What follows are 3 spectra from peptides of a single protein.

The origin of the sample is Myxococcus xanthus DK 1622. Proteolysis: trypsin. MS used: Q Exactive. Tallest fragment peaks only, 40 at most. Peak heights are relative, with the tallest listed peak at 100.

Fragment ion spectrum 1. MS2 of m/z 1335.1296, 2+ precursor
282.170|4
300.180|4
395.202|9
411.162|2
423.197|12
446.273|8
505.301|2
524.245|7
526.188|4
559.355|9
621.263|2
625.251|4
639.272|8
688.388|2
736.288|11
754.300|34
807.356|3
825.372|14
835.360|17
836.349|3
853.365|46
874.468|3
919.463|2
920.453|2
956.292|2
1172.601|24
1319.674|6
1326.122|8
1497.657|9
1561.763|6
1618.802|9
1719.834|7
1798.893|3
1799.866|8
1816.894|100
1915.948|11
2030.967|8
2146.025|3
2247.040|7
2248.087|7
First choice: VEGHTDDVPTGGGQFPSNWELSLAR
P(correct): 0.99
Matched peaks: {"a4": 395.202, "int GHTD": 411.162, "b4": 423.197, "y4": 446.273, "b5": 524.245, "y5": 559.355, "b6-H2O": 621.263, "b6": 639.272, "y6": 688.388, "b7-H2O": 736.288, "b7": 754.300, "a8": 825.372, "b8-H2O": 835.360, "b8": 853.365, "y7": 874.468, "y10": 1172.601, "y11": 1319.674, "precursor-H2O++": 1326.122, "b15": 1497.657, "y14": 1561.763, "y15": 1618.802, "y16": 1719.834, "y17-H2O": 1798.893, "y17-NH3": 1799.866, "y17": 1816.894, "y18": 1915.948, "y19": 2030.967, "y20": 2146.025, "y21": 2247.040}

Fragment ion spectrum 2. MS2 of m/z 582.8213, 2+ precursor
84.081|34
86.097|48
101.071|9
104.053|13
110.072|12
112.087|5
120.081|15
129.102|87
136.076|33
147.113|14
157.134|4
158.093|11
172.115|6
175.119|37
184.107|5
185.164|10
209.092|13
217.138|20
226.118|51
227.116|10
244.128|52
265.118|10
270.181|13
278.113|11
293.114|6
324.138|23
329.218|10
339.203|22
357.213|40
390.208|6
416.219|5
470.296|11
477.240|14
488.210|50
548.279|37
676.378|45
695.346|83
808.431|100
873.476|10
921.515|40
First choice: DKILFASGSAR
P(correct): 0.99
Matched peaks: {"imm K-NH3": 84.081, "imm L/I": 86.097, "imm R-NH3": 112.087, "imm F": 120.081, "y1-NH3": 158.093, "y1": 175.119, "b2-H2O": 226.118, "b2": 244.128, "a3": 329.218, "b3-H2O": 339.203, "b3": 357.213, "y4": 390.208, "b4": 470.296, "y5": 477.240, "y6": 548.279, "y7": 695.346, "y8": 808.431, "y9": 921.515}

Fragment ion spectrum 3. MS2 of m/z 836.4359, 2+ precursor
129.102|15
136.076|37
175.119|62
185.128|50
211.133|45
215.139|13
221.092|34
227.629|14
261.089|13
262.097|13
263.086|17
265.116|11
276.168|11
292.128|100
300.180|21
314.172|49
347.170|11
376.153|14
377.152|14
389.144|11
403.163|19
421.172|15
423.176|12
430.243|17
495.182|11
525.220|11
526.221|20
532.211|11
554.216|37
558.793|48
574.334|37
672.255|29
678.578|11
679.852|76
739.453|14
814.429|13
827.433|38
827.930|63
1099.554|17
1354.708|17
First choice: IAELEQEREALNTR
P(correct): 0.99
Matched peaks: {"y1": 175.119, "b2": 185.128, "y2": 276.168, "b3": 314.172, "y7++": 430.243, "y9++": 558.793, "y5": 574.334, "y11++": 679.852, "precursor-H2O++": 827.433, "precursor-NH3++": 827.930, "y9-NH3": 1099.554}

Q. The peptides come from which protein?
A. Chemotaxis protein MotB (MXAN_0855, Q1DE07).

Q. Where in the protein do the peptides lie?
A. IAELEQEREALNTR (59-72), DKILFASGSAR (156-166), VEGHTDDVPTGGGQFPSNWELSLAR (192-216).

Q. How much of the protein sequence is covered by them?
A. 19% (50 of 267 residues).